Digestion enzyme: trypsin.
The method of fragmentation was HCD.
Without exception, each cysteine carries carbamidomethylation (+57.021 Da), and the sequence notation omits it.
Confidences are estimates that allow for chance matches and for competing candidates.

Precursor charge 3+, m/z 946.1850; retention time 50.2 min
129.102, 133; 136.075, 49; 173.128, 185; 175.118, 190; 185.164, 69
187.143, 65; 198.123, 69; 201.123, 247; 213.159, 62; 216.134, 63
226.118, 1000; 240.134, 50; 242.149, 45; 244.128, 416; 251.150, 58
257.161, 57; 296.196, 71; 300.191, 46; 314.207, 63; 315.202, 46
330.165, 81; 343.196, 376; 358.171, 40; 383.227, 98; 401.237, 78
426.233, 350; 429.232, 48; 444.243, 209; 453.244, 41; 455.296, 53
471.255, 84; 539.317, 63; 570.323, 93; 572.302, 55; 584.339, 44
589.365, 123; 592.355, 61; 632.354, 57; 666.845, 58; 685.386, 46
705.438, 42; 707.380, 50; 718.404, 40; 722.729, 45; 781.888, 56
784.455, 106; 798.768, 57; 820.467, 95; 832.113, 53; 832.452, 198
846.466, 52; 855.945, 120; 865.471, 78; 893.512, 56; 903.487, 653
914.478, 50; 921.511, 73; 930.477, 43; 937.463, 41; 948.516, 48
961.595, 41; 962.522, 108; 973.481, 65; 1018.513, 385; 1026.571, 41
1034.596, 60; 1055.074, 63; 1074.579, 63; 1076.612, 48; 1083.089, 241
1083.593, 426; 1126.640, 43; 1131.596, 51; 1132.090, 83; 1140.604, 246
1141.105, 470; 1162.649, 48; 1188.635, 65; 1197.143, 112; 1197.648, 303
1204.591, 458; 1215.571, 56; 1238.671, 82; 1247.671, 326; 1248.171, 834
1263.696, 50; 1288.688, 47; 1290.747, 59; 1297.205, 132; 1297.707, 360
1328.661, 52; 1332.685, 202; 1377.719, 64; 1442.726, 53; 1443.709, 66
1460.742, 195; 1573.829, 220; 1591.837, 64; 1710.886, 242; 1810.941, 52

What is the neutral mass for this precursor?
Computed: 2835.533 Da. Method: (m/z − 1.00728) × 3.

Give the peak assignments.
226.118 b2-H2O, 1248.171 y22^2 M+1, 903.487 y8, 1141.105 y20^2 M+1, 1204.591 y10, 1083.593 y19^2 M+1, 244.128 b2, 1018.513 y9, 343.196 b3, 1297.707 y23^2 M+1, 426.233 b4-H2O, 1247.671 y22^2, 1197.648 y21^2 M+1, 201.123 internal VT, 1140.604 y20^2, 1710.886 y14, 1083.089 y19^2, 1573.829 y13, 444.243 b4, 1332.685 y11, 1460.742 y12, 175.118 y1, 173.128 internal VT-CO, 1297.205 y23^2, 589.365 y5, 855.945 y14^2, 1197.143 y21^2, 1132.090 y20-NH3^2, 1238.671 y22-H2O^2, 330.165 internal TLD, 296.196 internal IVT-H2O, 185.164 internal IV-CO, 1443.709 y12-NH3, 1188.635 y21-NH3^2, 314.207 internal IVT, 539.317 b5-H2O, 1074.579 y19-NH3^2, 216.134 a2, 213.159 internal IV, 666.845 y11^2, 251.150 internal HL, 632.354 b12^2, 257.161 y2-NH3, 832.113 y22^3, 1442.726 y12-H2O, 846.466 y7, 1131.596 y20-H2O^2, 1263.696 b12, 429.232 internal VTLD, 1288.688 y23-NH3^2, 315.202 a3, 242.149 internal LQ, 1126.640 b11, 358.171 internal DGGK, 718.404 y6

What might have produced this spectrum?
[Carbamyl]-SIVTLDGGKLVHLQKWDGQETTLVR (very high)